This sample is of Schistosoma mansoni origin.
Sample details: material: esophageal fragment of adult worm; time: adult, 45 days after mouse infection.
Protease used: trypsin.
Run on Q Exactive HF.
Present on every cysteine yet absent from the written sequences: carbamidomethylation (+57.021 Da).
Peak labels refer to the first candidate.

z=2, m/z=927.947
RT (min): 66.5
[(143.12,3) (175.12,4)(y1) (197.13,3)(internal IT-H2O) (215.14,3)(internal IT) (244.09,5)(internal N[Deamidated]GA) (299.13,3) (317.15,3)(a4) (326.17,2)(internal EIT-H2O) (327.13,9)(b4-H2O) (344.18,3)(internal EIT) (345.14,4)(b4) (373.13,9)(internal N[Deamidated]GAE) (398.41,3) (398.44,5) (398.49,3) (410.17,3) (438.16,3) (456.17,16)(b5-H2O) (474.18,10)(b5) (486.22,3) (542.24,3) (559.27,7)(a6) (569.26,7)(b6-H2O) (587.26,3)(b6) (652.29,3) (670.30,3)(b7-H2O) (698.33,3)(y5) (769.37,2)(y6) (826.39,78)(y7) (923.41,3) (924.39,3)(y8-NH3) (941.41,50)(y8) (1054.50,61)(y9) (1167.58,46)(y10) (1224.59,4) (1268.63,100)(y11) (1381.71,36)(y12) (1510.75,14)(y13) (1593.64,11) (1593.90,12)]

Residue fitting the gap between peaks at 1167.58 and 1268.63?
Taking the difference yields 101.05, in agreement with threonine (T), residue mass 101.05.

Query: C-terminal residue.
R, arginine.

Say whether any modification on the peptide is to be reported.
Yes; deamidation on N2.

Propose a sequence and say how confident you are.
  TN[Deamidated]GAEITLLDGATCVYR [95%]

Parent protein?
Coatomer subunit zeta (G4V8D5), residues 52 to 68.

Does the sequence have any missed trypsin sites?
It has none.

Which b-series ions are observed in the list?
b4, b5 and b6.